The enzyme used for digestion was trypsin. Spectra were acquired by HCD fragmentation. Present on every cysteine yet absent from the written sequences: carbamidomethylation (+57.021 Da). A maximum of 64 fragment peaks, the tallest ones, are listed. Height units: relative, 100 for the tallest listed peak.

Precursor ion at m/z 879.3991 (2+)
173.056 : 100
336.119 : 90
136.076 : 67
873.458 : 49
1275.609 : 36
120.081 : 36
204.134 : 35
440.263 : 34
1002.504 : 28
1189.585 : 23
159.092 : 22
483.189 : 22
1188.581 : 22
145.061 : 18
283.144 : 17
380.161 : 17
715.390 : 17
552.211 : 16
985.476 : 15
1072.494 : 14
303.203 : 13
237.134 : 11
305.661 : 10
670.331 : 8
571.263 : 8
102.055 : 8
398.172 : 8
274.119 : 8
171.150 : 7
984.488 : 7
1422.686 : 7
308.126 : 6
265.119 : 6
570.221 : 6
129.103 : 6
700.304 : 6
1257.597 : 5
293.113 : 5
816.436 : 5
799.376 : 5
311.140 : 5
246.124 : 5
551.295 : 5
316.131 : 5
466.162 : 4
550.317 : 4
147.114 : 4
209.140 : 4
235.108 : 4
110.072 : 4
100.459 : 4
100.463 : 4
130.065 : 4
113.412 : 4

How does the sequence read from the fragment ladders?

A precursor at m/z 879.3991 with charge 2+ means a neutral mass of 1756.784 Da.

The y ions, taken from the C-terminus, build up from water plus a proton (19.018):
y1 147.114: +128.096 = K
y2 204.134: +57.020 = G
y3 303.203: +99.069 = V
y4 440.263: +137.060 = H
y6 715.390: +275.127 = possibly F + Q, or K + M(+15.99)
y7 816.436: +101.046 = T
y8 873.458: +57.022 = G
y9 1002.504: +129.046 = E
y10 1188.581: +186.077 = W
y11 1275.609: +87.028 = S
y12 1422.686: +147.077 = F
Difference between MH+ and the last y ion: 335.10 = a gap, not read here

b series from the N-terminal end, starting value H+ (1.007):
b 173.056: +172.049 = possibly D + G
b 336.119: +163.063 = Y
b 483.189: +147.070 = F
b 570.221: +87.032 = S

Sequence with mass gaps: (172.049 Da)YFSWEGT(275.127 Da)HVGK.

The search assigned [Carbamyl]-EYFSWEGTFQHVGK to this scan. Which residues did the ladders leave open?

172.049 = [Carbamyl]-E (calculated 172.048)
275.127 = FQ (calculated 275.127)
Peptide mass: 1756.785 Da (calculated).

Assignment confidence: good
Marked peaks: 147.114 = y1; 204.134 = y2; 303.203 = y3; 440.263 = y4; 715.390 = y6; 816.436 = y7; 873.458 = y8; 1002.504 = y9; 1188.581 = y10; 1275.609 = y11; 1422.686 = y12; 173.056 = b1; 336.119 = b2; 483.189 = b3; 570.221 = b4; 129.103 = y1-H2O; 551.295 = y5-NH3; 984.488 = y9-H2O; 985.476 = y9-NH3; 1257.597 = y11-H2O; 552.211 = b4-H2O; 145.061 = a1; 308.126 = a2; 209.140 = int. HV-CO; 235.108 = int. FS; 237.134 = int. HV; 246.124 = int. SW-CO; 274.119 = int. SW; 283.144 = int. YF-CO; 311.140 = int. YF; 316.131 = int. WE; 380.161 = int. YFS-H2O; 398.172 = int. YFS; 102.055 = Imm-E; 110.072 = Imm-H; 120.081 = Imm-F; 136.076 = Imm-Y; 159.092 = Imm-W; 1189.585 = y10 iso1